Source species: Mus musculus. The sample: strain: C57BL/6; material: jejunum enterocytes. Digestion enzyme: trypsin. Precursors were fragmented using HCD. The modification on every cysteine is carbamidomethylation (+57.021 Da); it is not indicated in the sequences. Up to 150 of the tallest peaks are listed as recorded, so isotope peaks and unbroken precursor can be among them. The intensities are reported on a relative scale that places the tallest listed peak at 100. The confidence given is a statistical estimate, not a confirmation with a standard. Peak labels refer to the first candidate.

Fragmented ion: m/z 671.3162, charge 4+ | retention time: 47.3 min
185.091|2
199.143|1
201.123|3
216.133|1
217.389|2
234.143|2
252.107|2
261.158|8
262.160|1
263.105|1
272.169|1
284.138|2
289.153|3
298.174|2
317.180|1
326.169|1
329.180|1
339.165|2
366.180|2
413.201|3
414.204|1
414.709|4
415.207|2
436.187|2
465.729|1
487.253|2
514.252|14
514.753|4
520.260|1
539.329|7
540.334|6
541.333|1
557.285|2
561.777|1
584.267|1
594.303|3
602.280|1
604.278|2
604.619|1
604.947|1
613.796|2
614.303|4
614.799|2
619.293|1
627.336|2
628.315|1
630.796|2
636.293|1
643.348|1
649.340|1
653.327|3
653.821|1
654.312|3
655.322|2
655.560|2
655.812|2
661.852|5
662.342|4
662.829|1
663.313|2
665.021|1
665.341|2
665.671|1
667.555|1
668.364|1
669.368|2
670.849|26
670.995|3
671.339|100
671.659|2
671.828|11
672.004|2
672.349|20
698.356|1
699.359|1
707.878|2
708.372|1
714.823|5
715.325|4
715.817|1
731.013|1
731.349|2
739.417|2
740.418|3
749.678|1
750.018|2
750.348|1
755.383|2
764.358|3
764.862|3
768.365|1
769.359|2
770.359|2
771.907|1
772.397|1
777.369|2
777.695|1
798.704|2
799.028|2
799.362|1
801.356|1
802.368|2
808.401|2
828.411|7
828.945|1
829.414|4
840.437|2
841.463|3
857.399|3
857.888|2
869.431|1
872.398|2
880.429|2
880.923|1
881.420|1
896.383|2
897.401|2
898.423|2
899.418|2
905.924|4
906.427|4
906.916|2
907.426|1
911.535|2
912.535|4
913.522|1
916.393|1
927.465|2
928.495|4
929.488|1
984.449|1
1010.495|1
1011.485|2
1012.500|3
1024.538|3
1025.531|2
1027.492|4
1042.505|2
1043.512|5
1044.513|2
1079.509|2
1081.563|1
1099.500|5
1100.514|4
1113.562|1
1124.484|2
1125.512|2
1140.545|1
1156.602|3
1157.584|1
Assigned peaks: internal-GHG at 252.107 | a2 at 261.158 | a2 iso1 at 262.160 | b2 at 289.153 | y6(2+) at 366.180 | y7(2+) at 414.709 | y7(2+) iso1 at 415.207 | b3 at 436.187 | y5 at 594.303 | y15(3+) at 604.278 | y10(2+) at 613.796 | b11-NH3(2+) at 619.293 | y12(2+) at 714.823 | y12(2+) iso1 at 715.325 | y6 at 731.349 | y13(2+) at 764.358 | y13(2+) iso1 at 764.862 | y21(3+) at 798.704 | b14(2+) at 802.368 | y7 at 828.411 | y7 iso1 at 829.414 | y14(2+) at 857.399 | b8 at 872.398 | y15-NH3(2+) at 897.401 | y15(2+) at 905.924 | y15(2+) iso1 at 906.427 | y9 at 1079.509
Peptide call: (+26.02)-VYM(+15.99)GHGGKPWVSDFNHPHYQAGR [70%] or (+26.02)-VYMGH(+15.99)GGKPWVSDFNHPHYQAGR [5%]
Too few site-determining ions to place the modification firmly.
Neutral mass: 2681.236 Da